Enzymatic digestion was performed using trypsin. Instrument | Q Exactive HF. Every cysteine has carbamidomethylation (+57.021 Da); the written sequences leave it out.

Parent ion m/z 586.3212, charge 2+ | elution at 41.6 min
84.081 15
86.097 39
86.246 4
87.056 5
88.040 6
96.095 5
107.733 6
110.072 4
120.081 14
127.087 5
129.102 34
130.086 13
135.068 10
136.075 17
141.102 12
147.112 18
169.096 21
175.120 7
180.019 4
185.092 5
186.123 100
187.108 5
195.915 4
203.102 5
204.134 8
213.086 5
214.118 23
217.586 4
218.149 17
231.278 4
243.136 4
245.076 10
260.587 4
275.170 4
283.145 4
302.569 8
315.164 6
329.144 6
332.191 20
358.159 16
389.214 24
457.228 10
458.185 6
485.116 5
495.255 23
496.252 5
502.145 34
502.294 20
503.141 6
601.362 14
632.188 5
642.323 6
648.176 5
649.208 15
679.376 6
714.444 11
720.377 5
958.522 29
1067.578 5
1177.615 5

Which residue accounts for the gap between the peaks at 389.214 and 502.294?
Between the peaks lies a gap of 113.080, matching leucine or isoleucine (L/I), for which the residue mass is 113.084.

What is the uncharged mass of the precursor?
From (m/z − 1.00728) × 2 we get 1170.628 Da.

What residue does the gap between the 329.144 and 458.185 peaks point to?
The gap comes to 129.041. The residue that fits is glutamate (E), residue mass 129.043.

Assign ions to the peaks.
m/z 147.112: y1 +K
m/z 204.134: y2 +G
m/z 275.170: y3 +A
m/z 389.214: y4 +N
m/z 502.294: y5 +I
m/z 601.362: y6 +V
m/z 714.444: y7 +I
m/z 958.522: y9 +DE
m/z 214.118: b2 +NV
m/z 329.144: b3 +D
m/z 458.185: b4 +E
m/z 129.102: y1-18
m/z 130.086: y1-17
m/z 187.108: y2-17
m/z 243.136: y5-17^2
m/z 87.056: a1
m/z 186.123: a2
m/z 245.076: DE internal
m/z 358.159: DEI internal
m/z 457.228: VDEI internal
m/z 84.081: imm. K-17
m/z 86.097: imm. L/I
m/z 88.040: imm. D

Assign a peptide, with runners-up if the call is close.
- NVDEIVINAGK	0.99

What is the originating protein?
NAD(P)-binding domain-containing protein (ASPBRDRAFT_46826, A0A1L9UAC9), residues 152 to 162.

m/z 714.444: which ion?
m/z 714.444, ion y7, the last 7 residues (IVINAGK), charge 1+.

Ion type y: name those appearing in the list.
y1, y2, y3, y4, y5, y6, y7 and y9.